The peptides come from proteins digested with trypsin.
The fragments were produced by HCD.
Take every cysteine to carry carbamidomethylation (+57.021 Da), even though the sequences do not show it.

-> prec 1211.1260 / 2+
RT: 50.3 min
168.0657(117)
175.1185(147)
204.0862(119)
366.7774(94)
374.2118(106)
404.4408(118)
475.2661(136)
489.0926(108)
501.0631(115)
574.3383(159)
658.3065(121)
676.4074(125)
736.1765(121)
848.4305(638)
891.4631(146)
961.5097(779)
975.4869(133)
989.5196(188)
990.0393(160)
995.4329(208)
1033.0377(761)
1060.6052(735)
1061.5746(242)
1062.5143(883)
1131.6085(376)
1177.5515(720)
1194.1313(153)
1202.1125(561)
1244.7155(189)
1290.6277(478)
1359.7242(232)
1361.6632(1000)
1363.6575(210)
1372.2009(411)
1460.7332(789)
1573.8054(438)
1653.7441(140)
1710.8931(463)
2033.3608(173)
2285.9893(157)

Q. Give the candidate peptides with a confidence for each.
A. {"IQDSPVAHLVAIDSNTGEVTAQR": "firm, 99%"}

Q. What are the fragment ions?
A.
1361.6632: y13
1062.5143: y10
1460.7332: y14
961.5097: b9
1033.0377: y20²⁺
1177.5515: y11
848.4305: b8
1202.1125: precursor-H2O²⁺
1290.6277: y12
1710.8931: y16
1573.8054: y15
1131.6085: b11
1359.7242: b13
1244.7155: b12
989.5196: y19²⁺
574.3383: y5
175.1185: y1
891.4631: y17²⁺
475.2661: y4
975.4869: y9
374.2118: y3

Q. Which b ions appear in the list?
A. b8, b9, b11, b12 and b13.

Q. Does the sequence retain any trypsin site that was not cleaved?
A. No site was missed.

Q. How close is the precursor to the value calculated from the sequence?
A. Compared with the calculated m/z (1211.1221), the error amounts to +3.3 ppm.

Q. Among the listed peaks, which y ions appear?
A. y1, y3, y4, y5, y9, y10, y11, y12, y13, y14, y15, y16, y17, y19 and y20.